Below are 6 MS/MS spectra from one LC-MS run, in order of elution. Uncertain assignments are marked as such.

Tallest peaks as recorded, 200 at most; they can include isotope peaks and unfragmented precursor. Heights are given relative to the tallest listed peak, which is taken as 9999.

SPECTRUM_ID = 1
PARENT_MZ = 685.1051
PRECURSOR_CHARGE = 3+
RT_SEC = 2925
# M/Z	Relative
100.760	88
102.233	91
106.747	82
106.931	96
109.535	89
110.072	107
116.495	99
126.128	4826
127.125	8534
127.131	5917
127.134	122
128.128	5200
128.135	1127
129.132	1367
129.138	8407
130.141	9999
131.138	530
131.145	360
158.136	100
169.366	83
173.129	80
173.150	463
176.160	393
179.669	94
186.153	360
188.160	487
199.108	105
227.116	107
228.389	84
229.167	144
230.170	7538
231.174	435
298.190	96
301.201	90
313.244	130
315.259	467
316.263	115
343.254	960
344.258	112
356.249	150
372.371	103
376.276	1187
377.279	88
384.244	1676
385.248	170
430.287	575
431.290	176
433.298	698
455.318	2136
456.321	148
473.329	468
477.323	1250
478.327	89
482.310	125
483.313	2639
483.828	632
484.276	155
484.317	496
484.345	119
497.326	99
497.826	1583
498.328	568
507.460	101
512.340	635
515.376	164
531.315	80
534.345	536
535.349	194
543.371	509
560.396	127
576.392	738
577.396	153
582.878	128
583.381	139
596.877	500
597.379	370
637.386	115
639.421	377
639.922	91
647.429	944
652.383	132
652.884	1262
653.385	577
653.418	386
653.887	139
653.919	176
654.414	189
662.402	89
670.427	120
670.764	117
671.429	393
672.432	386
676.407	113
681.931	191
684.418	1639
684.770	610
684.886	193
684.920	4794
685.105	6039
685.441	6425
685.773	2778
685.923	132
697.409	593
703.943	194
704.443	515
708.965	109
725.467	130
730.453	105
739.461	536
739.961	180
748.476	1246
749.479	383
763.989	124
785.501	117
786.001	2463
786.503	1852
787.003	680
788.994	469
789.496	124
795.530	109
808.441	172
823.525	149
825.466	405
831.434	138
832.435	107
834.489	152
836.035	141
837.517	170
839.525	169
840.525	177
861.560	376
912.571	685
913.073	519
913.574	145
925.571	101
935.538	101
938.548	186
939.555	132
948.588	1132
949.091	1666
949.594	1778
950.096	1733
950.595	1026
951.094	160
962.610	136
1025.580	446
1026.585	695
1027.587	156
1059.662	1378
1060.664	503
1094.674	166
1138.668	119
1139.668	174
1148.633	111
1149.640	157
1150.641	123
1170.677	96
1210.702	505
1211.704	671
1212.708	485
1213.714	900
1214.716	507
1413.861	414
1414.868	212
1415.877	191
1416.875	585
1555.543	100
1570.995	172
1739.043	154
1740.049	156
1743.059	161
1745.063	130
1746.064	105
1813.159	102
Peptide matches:
1. (tmt)-PGVPGK(tmt)PTITAVTK(tmt) | secure, 99%
Mass error: +0.9 ppm
Cleavages seen: 11 of 13
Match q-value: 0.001
Organism: Mus musculus
Residues the ladder does not order: P1-G2, P4-G5
Peak identities: y1 at 376.28, y2 at 477.32, y3 at 576.39, y4 at 647.43, y5 at 748.48, y6 at 861.56, y7 at 962.61, y8 at 1059.66, y9(2+) at 708.97, y11 at 1571.00, y11(2+) at 786.00, b2 at 384.24, b3 at 483.31, b5 at 637.39, b6(2+) at 497.83, b8(2+) at 596.88, b9(2+) at 653.42, b10(2+) at 703.94, b11(2+) at 739.46, b12(2+) at 788.99, b13(2+) at 839.53, a2 at 356.25, a3 at 455.32, precursor(3+) at 685.11, int(ITAV) at 385.25, int(PTITA) at 484.28, int(PGK(tmt)) at 512.34, int(PGK(tmt)PTI) at 823.53, cleaved tag at 230.17, reporter at 126.13, reporter at 127.13, reporter at 127.13, reporter at 127.13, reporter at 128.13, reporter at 128.14, reporter at 129.13, reporter at 129.14, reporter at 130.14, reporter at 131.14, reporter at 131.15, cleaved tag M+1 at 231.17, y1 M+1 at 377.28, a3 M+1 at 456.32, y2 M+1 at 478.33, b3 M+1 at 484.32, b6(2+) M+1 at 498.33, y3 M+1 at 577.40, b8(2+) M+1 at 597.38, b9(2+) M+1 at 653.92, precursor(3+) M+1 at 685.44, precursor(3+) M+2 at 685.77, b11(2+) M+1 at 739.96, y5 M+1 at 749.48, y11(2+) M+1 at 786.50, y11(2+) M+2 at 787.00, b12(2+) M+1 at 789.50, y8 M+1 at 1060.66

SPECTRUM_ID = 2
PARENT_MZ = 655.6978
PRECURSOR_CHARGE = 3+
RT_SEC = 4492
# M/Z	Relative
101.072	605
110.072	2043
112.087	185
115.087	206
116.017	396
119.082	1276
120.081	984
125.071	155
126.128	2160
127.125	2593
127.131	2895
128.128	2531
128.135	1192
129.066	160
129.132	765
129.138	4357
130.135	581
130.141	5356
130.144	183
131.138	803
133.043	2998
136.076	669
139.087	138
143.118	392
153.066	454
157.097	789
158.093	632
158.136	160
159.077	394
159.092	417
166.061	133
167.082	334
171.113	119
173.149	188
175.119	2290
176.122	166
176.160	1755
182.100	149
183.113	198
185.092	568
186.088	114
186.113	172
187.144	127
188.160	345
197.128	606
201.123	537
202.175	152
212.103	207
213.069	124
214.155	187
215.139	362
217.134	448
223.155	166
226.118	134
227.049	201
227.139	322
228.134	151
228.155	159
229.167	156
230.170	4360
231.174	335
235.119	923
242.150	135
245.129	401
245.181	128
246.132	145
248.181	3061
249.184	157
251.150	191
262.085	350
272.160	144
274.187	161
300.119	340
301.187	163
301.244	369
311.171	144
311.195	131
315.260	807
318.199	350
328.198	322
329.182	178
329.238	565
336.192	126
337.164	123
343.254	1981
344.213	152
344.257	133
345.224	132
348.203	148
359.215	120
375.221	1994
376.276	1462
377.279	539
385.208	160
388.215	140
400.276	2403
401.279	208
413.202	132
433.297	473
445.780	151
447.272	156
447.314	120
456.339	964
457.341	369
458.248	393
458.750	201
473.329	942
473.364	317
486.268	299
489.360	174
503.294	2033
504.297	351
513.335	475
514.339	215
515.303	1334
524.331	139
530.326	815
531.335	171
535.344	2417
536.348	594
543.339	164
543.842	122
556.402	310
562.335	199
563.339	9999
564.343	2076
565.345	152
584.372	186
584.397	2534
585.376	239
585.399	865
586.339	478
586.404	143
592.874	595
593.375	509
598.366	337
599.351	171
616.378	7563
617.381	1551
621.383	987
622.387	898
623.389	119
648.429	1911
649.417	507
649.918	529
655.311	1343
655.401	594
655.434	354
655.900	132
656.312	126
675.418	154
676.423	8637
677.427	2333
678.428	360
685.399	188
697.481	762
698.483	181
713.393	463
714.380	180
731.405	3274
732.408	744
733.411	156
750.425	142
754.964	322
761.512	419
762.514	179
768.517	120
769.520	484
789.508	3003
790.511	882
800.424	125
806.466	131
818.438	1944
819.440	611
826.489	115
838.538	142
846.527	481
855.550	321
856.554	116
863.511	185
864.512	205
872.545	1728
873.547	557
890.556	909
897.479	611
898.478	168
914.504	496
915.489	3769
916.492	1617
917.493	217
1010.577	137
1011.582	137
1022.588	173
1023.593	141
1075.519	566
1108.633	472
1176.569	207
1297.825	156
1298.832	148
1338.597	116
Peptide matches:
1. (tmt)-LGYILTC(cam)PSN(deam)LGTGLR | secure, 99%
Mass error: +5.7 ppm
Cleavages seen: 13 of 15
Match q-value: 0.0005
Residues the ladder does not order: G12-T13, G14-L15
Peak identities: y1 at 175.12, y3 at 345.22, y5 at 503.29, y6 at 616.38, y7 at 731.41, y8 at 818.44, y9 at 915.49, y9(2+) at 458.25, y10 at 1075.52, y11 at 1176.57, b1 at 343.25, b2 at 400.28, b3 at 563.34, b4 at 676.42, b5 at 789.51, b6 at 890.56, y1-17 at 158.09, y3-17 at 328.20, y5-17 at 486.27, y6-18 at 598.37, y6-17 at 599.35, y7-18 at 713.39, y7-17 at 714.38, y8-18 at 800.42, y9-18 at 897.48, b6-18 at 872.55, a1 at 315.26, a3 at 535.34, a4 at 648.43, a5 at 761.51, int(LG-28) at 143.12, int(PS-28) at 157.10, int(GT) at 159.08, int(PS-18) at 167.08, int(LG) at 171.11, int(PS) at 185.09, int(LT-28) at 187.14, int(LT-18) at 197.13, int(LT) at 215.14, int(TC(cam)) at 262.09, int(LGT) at 272.16, int(PSN(deam)) at 300.12, int(LGTG) at 329.18, int(PSN(deam)L) at 413.20, imm R-17 at 112.09, imm C(cam) at 133.04, imm Y at 136.08, cleaved tag at 230.17, reporter at 126.13, reporter at 127.13, reporter at 127.13, reporter at 128.13, reporter at 128.14, reporter at 129.13, reporter at 129.14, reporter at 130.14, reporter at 130.14, reporter at 130.14, reporter at 131.14, y1 M+1 at 176.12, cleaved tag M+1 at 231.17, b1 M+1 at 344.26, b2 M+1 at 401.28, y9(2+) M+1 at 458.75, y5 M+1 at 504.30, a3 M+1 at 536.35, b3 M+1 at 564.34, b3 M+2 at 565.35, y6 M+1 at 617.38, b4 M+1 at 677.43, b4 M+2 at 678.43, y7 M+1 at 732.41, y7 M+2 at 733.41, a5 M+1 at 762.51, b5 M+1 at 790.51, y8 M+1 at 819.44, b6-18 M+1 at 873.55, y9-18 M+1 at 898.48, y9 M+1 at 916.49, y9 M+2 at 917.49

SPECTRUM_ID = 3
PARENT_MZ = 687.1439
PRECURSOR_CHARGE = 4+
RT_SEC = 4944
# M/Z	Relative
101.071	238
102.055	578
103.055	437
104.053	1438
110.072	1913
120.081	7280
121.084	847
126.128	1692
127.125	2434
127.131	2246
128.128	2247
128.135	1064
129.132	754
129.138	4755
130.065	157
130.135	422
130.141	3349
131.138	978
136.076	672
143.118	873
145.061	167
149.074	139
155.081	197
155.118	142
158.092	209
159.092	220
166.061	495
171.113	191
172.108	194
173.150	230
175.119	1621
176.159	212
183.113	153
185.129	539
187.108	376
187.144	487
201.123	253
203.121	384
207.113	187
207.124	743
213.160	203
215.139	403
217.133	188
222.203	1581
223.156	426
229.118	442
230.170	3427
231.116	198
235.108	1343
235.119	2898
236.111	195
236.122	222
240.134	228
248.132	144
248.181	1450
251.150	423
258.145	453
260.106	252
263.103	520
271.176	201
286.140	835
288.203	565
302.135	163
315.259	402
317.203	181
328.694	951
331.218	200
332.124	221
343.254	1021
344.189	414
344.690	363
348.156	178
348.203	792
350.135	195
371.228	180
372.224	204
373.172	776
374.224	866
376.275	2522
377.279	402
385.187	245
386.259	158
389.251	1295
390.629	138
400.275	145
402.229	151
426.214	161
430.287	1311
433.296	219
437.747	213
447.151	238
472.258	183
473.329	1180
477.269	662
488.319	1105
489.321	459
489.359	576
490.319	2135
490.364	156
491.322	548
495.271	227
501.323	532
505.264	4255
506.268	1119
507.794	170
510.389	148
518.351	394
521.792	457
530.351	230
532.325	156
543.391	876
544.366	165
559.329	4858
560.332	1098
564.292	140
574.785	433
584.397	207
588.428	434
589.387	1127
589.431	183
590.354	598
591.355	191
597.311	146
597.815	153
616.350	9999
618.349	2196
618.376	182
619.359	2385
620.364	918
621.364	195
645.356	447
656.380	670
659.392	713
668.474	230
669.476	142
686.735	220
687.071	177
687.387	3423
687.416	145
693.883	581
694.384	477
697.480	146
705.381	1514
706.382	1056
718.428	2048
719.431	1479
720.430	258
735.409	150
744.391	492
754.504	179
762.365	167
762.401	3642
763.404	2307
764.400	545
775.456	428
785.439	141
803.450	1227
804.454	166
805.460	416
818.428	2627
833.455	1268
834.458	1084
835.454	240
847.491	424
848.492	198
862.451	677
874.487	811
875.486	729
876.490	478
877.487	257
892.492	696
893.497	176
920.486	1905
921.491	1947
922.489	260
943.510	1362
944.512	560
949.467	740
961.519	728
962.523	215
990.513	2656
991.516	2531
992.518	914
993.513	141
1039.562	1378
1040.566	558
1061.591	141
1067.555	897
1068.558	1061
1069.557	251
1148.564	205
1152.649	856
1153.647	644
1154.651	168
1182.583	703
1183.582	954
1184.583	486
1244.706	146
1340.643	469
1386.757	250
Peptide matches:
1. (tmt)-TVEPFASVIALPHLFSSEVNK(tmt) with an M+2 precursor | secure, 99%
Cleavages seen: 18 of 20
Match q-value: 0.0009
Organism: Mus musculus
Residues the ladder does not order: V8-A10
Peak identities: y1 at 376.28, y2 at 490.32, y3 at 589.39, y4 at 718.43, y5 at 805.46, y6 at 892.49, y7 at 1039.56, y8 at 1152.65, y9(2+) at 645.36, y10 at 1386.76, y10(2+) at 693.88, b1 at 331.22, b2 at 430.29, b3 at 559.33, b4 at 656.38, b5 at 803.45, b6 at 874.49, b7 at 961.52, b10 at 1244.71, y6-18(2+) at 437.75, b5-18 at 785.44, b7-18 at 943.51, a5 at 775.46, int(ASV-18) at 240.13, int(ASV) at 258.15, int(LPH) at 348.20, int(ASVI) at 371.23, int(PHLF) at 495.27, imm E at 102.06, imm H at 110.07, imm F at 120.08, cleaved tag at 230.17, reporter at 126.13, reporter at 127.13, reporter at 127.13, reporter at 128.13, reporter at 128.14, reporter at 129.13, reporter at 129.14, reporter at 130.14, reporter at 130.14, reporter at 131.14, imm F M+1 at 121.08, y1 M+1 at 377.28, y2 M+1 at 491.32, b3 M+1 at 560.33, y10(2+) M+1 at 694.38, y4 M+1 at 719.43, y4 M+2 at 720.43, b5 M+1 at 804.45, b6 M+1 at 875.49, b6 M+2 at 876.49, b6 M+3 at 877.49, y6 M+1 at 893.50, b7-18 M+1 at 944.51, b7 M+1 at 962.52, y7 M+1 at 1040.57, y8 M+1 at 1153.65, y8 M+2 at 1154.65

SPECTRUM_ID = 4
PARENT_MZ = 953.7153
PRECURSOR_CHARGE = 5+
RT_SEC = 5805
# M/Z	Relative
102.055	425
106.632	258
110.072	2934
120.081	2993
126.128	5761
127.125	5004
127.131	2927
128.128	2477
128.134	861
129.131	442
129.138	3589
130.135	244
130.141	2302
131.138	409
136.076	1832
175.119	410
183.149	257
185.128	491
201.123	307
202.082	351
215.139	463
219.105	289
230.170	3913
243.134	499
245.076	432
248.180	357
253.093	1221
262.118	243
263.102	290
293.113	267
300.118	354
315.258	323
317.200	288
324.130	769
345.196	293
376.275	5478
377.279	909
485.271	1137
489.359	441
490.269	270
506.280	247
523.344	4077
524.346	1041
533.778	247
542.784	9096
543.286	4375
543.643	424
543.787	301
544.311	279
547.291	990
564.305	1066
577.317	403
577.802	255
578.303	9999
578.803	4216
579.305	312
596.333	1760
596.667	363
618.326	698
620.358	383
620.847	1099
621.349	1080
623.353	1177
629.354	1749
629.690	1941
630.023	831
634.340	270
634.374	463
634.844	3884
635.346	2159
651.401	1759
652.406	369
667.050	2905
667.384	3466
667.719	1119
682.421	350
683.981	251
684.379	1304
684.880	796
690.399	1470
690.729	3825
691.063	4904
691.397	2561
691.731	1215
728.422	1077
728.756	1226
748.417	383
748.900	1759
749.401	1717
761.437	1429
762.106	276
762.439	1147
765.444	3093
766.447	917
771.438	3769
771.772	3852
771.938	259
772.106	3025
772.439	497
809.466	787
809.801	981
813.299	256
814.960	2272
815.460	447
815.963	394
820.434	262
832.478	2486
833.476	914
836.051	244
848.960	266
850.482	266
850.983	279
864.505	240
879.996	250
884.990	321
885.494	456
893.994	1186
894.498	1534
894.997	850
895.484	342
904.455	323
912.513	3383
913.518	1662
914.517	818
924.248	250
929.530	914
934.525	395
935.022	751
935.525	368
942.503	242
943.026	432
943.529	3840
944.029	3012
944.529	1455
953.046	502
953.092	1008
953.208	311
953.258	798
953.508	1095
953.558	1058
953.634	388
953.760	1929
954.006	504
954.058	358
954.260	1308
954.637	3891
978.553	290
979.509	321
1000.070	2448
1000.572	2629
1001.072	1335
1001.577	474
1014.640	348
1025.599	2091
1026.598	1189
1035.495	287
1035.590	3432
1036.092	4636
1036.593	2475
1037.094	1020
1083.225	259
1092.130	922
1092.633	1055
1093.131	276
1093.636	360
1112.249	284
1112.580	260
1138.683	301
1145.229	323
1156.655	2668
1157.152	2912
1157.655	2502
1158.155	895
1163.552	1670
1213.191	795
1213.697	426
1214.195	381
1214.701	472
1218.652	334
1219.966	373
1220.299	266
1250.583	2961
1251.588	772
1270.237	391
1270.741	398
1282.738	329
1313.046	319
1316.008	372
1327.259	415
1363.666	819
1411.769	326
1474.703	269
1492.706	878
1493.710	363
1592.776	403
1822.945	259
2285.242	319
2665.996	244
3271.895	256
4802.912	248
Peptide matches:
1. (tmt)-DVGRK(tmt)PPTFGDASVIALELLNSGYEFDEGSIIFNQFK(tmt) with an M+3 precursor | uncertain, 50%
2. (tmt)-DVGRK(tmt)PPTFGDASVIALELLN(deam)SGYEFDEGSIIFNQFK(tmt) with an M+2 precursor | uncertain, 50%
Either deamidation, or the instrument picked a heavier isotope.
Organism: Mus musculus
Peak identities (best match): y1 at 376.28, y2 at 523.34, y3 at 651.40, y4 at 765.44, y5 at 912.51, y6 at 1025.60, y7 at 1138.68, y9 at 1282.74, y10 at 1411.77, b1 at 345.20, b5 at 1014.64, b11(2+) at 814.96, b11(3+) at 543.64, b12(2+) at 850.48, b13(2+) at 893.99, b13(3+) at 596.33, b14(2+) at 943.53, b14(3+) at 629.35, b15(2+) at 1000.07, b15(3+) at 667.05, b16(2+) at 1035.59, b16(3+) at 690.73, b17(2+) at 1092.13, b17(3+) at 728.42, b18(2+) at 1156.66, b18(3+) at 771.44, b19(2+) at 1213.19, y3-17 at 634.37, y4-17 at 748.42, y5-17 at 895.48, b13-18(2+) at 884.99, b14-18(2+) at 934.53, b14-17(2+) at 935.02, a1 at 317.20, int(IA) at 185.13, int(SI) at 201.12, int(NS) at 202.08, int(LE-28) at 215.14, int(LE) at 243.13, int(DE) at 245.08, int(FN) at 262.12, int(FD) at 263.10, int(YE) at 293.11, imm E at 102.06, imm F at 120.08, imm Y at 136.08, cleaved tag at 230.17, reporter at 126.13, reporter at 127.13, reporter at 127.13, reporter at 128.13, reporter at 128.13, reporter at 129.13, reporter at 129.14, reporter at 130.14, reporter at 130.14, reporter at 131.14, y1 M+1 at 377.28, y2 M+1 at 524.35, b13(3+) M+1 at 596.67, b14(3+) M+1 at 629.69, b14(3+) M+2 at 630.02, y3 M+1 at 652.41, b15(3+) M+1 at 667.38, b15(3+) M+2 at 667.72, b16(3+) M+1 at 691.06, b16(3+) M+2 at 691.40, b16(3+) M+3 at 691.73, b17(3+) M+1 at 728.76, y4 M+1 at 766.45, b18(3+) M+1 at 771.77, b18(3+) M+2 at 772.11, b18(3+) M+3 at 772.44, b11(2+) M+1 at 815.46, b11(2+) M+2 at 815.96, b12(2+) M+1 at 850.98, b13-18(2+) M+1 at 885.49, b13(2+) M+1 at 894.50, b13(2+) M+2 at 895.00, y5 M+1 at 913.52, y5 M+2 at 914.52, b14-17(2+) M+1 at 935.53, b14(2+) M+1 at 944.03, b14(2+) M+2 at 944.53, b15(2+) M+1 at 1000.57, b15(2+) M+2 at 1001.07, b15(2+) M+3 at 1001.58, y6 M+1 at 1026.60, b16(2+) M+1 at 1036.09, b16(2+) M+2 at 1036.59, b16(2+) M+3 at 1037.09, b17(2+) M+1 at 1092.63, b17(2+) M+2 at 1093.13, b17(2+) M+3 at 1093.64, b18(2+) M+1 at 1157.15, b18(2+) M+2 at 1157.66, b18(2+) M+3 at 1158.16, b19(2+) M+1 at 1213.70, b19(2+) M+2 at 1214.20, b19(2+) M+3 at 1214.70

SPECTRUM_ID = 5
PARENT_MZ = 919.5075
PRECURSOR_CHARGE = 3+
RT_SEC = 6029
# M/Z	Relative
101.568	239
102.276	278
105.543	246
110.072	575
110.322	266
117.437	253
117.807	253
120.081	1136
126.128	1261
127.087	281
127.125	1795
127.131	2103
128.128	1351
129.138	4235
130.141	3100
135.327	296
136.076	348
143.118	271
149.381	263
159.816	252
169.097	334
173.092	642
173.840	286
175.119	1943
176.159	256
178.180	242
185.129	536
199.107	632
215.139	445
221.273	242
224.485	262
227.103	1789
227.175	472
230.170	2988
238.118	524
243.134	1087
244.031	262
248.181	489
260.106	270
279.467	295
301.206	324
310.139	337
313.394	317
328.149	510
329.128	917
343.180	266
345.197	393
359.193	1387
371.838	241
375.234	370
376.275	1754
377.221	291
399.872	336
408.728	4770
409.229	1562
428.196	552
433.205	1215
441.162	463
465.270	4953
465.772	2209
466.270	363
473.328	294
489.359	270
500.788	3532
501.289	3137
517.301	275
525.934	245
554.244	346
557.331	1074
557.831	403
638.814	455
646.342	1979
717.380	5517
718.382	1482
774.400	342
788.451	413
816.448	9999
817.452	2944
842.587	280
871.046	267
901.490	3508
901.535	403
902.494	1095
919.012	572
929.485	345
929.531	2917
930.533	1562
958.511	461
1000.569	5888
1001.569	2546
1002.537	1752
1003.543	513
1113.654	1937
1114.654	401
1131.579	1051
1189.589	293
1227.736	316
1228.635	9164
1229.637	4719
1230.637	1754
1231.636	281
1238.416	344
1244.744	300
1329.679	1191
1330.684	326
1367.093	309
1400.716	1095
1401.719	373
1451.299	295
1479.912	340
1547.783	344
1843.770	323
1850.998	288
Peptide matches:
1. (tmt)-MGVEAVIALLEATPETPAC(cam)VVSLR with an M+1 precursor | secure, 99%
Cleavages seen: 15 of 23
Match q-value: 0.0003
Organism: Mus musculus
Residues the ladder does not order: M1-V3, L10-E11, P17-V21, S22-L23
Peak identities: y1 at 175.12, y3 at 375.23, y8 at 901.49, y9 at 1002.54, y10 at 1131.58, y11 at 1228.64, y12 at 1329.68, y13 at 1400.72, b3 at 517.30, b4 at 646.34, b5 at 717.38, b6 at 816.45, b7 at 929.53, b8 at 1000.57, b9 at 1113.65, a6 at 788.45, a7 at 901.54, int(PA) at 169.10, int(AT) at 173.09, int(IA) at 185.13, int(TP) at 199.11, int(LE-28) at 215.14, int(PE) at 227.10, int(LL) at 227.18, int(LE) at 243.13, int(C(cam)V) at 260.11, int(TPE-18) at 310.14, int(TPE) at 328.15, int(PAC(cam)) at 329.13, int(PAC(cam)V) at 428.20, cleaved tag at 230.17, reporter at 126.13, reporter at 127.13, reporter at 127.13, reporter at 128.13, reporter at 129.14, reporter at 130.14, b5 M+1 at 718.38, b6 M+1 at 817.45, y8 M+1 at 902.49, b7 M+1 at 930.53, b8 M+1 at 1001.57, y9 M+1 at 1003.54, b9 M+1 at 1114.65, y11 M+1 at 1229.64, y11 M+2 at 1230.64, y11 M+3 at 1231.64, y12 M+1 at 1330.68, y13 M+1 at 1401.72

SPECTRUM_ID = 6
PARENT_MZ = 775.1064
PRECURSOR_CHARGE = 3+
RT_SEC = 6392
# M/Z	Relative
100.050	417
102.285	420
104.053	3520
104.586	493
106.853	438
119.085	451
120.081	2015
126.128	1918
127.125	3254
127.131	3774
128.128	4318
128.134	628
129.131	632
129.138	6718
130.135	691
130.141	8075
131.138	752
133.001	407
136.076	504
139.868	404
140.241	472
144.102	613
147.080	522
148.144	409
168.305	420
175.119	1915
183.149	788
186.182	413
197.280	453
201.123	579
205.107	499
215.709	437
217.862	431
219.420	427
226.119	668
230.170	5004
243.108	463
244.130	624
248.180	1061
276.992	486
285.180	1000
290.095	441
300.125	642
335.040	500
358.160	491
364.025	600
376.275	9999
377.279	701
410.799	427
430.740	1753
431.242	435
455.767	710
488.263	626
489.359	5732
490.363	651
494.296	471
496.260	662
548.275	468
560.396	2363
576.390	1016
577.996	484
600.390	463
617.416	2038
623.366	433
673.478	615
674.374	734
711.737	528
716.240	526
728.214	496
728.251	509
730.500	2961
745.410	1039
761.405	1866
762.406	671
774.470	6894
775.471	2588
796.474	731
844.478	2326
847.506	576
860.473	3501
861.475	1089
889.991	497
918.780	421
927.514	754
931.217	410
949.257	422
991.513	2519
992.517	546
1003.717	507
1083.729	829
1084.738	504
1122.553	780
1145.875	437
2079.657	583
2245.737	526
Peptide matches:
1. (tmt)-M(ox)VVDAVMMLDELLQLK(tmt) with an M+1 precursor | probable, 95%
2. (tmt)-MVVDAVM(ox)MLDELLQLK(tmt) with an M+1 precursor | outside chance, 5%
Too few site-determining ions to place the modification firmly.
Cleavages seen: 8 of 15
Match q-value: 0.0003
Organism: Mus musculus
Residues the ladder does not order: M1-A5, L9-L12
Peak identities (best match): y1 at 376.28, y2 at 489.36, y3 at 617.42, y4 at 730.50, b5 at 761.41, b6 at 860.47, b7 at 991.51, b8 at 1122.55, y3-17 at 600.39, b6-64 at 796.47, b7-64 at 927.51, int(LDE) at 358.16, imm M at 104.05, cleaved tag at 230.17, reporter at 126.13, reporter at 127.13, reporter at 127.13, reporter at 128.13, reporter at 128.13, reporter at 129.13, reporter at 129.14, reporter at 130.14, reporter at 130.14, reporter at 131.14, y1 M+1 at 377.28, y2 M+1 at 490.36, b5 M+1 at 762.41, b6 M+1 at 861.48, b7 M+1 at 992.52

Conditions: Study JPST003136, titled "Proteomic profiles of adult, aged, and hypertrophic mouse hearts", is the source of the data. The biological material was derived from Mus musculus. Recorded for this sample: strain: C57BL/6J; material: heart left ventricle. For digestion, trypsin was used. These are HCD spectra acquired on Q Exactive.